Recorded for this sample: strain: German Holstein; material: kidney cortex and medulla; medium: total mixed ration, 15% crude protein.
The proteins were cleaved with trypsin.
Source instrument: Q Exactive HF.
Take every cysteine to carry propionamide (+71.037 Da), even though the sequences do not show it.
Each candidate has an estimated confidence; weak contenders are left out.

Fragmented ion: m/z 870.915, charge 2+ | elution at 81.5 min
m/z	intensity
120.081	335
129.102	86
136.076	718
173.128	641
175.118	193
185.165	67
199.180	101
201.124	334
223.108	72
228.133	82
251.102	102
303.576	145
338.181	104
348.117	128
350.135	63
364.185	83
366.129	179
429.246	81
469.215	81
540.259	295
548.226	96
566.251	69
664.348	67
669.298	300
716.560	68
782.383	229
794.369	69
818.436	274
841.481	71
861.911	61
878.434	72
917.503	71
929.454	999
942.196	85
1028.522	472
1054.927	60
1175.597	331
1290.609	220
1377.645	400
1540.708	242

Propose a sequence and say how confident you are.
{"SIYSDFVFLEAMYR": "99%"}

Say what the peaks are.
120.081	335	Imm-F
129.102	86	unassigned
136.076	718	Imm-Y
173.128	641	a2
175.118	193	y1
185.165	67	unassigned
199.180	101	unassigned
201.124	334	b2
223.108	72	internal YS-CO
228.133	82	unassigned
251.102	102	internal YS
303.576	145	unassigned
338.181	104	y2
348.117	128	internal YSD-H2O
350.135	63	internal SDF
364.185	83	b3
366.129	179	internal YSD
429.246	81	unassigned
469.215	81	y3
540.259	295	y4
548.226	96	b5-H2O
566.251	69	b5
664.348	67	unassigned
669.298	300	y5
716.560	68	unassigned
782.383	229	y6
794.369	69	b7-H2O
818.436	274	unassigned
841.481	71	unassigned
861.911	61	precursor-H2O++
878.434	72	unassigned
917.503	71	unassigned
929.454	999	y7
942.196	85	unassigned
1028.522	472	y8
1054.927	60	unassigned
1175.597	331	y9
1290.609	220	y10
1377.645	400	y11
1540.708	242	y12

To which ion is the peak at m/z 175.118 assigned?
The m/z 175.118 peak is y1, meaning the last residue (R), charge 1+.

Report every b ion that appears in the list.
b2, b3 and b5.